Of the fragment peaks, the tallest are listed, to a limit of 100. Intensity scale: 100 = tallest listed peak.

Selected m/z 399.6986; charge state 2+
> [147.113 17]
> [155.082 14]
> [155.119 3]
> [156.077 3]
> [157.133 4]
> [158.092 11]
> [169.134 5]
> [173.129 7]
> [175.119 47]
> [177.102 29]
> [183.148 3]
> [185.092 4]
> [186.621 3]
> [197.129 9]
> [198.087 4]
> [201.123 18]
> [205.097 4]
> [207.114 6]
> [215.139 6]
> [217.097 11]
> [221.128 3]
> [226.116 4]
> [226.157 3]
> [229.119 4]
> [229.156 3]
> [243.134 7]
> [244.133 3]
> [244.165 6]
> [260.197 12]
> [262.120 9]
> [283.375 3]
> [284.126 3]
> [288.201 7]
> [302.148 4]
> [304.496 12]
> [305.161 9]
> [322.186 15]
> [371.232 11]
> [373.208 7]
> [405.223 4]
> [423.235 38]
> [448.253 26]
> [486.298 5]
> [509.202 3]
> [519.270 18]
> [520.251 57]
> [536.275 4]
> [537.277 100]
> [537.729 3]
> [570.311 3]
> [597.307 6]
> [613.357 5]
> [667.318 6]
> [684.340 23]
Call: GGFNTFR
Certainty: 0.99
Mods: none
Elemental formula: C36H51N11O10
Monoisotopic mass: 797.3820 Da
Precursor mass error: +0.8 ppm
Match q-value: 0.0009
Organism: Homo sapiens
Observed mass: 797.383 Da
Assigned peaks:
m/z 175.119: y1
m/z 322.186: y2
m/z 423.235: y3
m/z 537.277: y4
m/z 684.340: y5
m/z 262.120: b3
m/z 158.092: y1-NH3
m/z 305.161: y2-NH3
m/z 405.223: y3-H2O
m/z 519.270: y4-H2O
m/z 520.251: y4-NH3
m/z 667.318: y5-NH3
m/z 177.102: internal-GF-CO
m/z 205.097: internal-GF

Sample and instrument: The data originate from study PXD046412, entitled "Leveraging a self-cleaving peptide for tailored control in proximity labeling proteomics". The origin of the sample is Homo sapiens. Sample conditions: material: cells; extract: streptavidin pull-down of biotinylated proteins. Proteins were cut into peptides with trypsin. The mass spectrometer was Q Exactive HF. Fragment m/z values are singly charged equivalents where a charge could be assigned, and as recorded otherwise.